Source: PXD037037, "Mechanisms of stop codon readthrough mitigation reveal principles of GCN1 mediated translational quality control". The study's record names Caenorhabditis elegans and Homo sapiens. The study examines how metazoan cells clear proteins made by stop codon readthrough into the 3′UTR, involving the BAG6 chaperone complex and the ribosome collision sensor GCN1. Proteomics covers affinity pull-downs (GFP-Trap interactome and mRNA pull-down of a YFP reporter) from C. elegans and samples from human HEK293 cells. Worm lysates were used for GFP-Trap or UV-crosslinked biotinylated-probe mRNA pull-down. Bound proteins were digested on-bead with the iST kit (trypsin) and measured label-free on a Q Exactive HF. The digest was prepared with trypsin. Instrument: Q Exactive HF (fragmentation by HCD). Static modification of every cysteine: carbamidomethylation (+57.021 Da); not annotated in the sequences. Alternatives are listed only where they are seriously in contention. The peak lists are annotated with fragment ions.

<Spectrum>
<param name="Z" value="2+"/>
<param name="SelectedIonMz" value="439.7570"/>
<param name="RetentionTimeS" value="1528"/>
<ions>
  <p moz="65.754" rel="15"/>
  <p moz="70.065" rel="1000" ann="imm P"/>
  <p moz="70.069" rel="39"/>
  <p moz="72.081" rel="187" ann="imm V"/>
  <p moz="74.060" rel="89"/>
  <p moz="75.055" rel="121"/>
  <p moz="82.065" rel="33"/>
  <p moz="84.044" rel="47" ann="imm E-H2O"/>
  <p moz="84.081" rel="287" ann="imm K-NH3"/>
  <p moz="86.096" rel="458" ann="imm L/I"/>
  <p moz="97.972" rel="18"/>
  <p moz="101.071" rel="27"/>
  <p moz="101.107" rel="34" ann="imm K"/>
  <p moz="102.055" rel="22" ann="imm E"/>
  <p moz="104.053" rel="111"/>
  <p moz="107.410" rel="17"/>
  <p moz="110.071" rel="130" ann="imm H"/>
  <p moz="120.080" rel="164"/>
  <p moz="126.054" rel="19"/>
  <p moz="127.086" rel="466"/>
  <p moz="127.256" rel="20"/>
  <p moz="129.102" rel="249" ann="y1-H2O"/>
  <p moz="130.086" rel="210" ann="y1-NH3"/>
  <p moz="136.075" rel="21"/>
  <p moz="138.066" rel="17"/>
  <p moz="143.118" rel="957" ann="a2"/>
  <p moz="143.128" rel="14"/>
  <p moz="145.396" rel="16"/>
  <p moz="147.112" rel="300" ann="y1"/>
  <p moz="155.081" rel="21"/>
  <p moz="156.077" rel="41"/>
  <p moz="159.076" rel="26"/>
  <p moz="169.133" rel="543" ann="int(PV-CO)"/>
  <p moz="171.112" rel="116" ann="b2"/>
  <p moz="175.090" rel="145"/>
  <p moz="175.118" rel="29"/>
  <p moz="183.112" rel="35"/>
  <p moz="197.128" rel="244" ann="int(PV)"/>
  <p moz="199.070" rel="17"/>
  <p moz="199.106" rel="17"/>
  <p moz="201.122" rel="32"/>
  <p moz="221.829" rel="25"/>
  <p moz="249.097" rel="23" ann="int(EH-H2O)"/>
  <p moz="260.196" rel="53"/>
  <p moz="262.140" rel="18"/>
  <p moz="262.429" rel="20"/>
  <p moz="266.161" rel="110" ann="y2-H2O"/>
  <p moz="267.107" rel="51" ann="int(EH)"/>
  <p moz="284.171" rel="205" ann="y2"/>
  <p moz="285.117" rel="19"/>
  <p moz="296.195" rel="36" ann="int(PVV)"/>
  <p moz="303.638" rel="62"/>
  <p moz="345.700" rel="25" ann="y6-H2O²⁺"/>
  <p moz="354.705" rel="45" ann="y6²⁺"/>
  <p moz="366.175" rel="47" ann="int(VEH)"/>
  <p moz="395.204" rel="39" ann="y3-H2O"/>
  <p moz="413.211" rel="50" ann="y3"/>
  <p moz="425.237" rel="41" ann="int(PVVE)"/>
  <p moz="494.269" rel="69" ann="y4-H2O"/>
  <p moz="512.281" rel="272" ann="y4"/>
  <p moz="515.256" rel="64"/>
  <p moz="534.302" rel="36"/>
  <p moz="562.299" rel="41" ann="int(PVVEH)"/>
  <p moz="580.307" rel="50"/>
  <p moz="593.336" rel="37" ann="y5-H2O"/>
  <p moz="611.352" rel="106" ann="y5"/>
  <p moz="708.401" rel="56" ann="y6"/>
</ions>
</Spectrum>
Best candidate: GIPVVEHK, near certain
Modified residues: none | Chemical formula: C40H67N11O11 | Mass error: -3.1 ppm | Measured neutral mass: 877.499 Da | Residues whose order the peaks leave open: G1-I2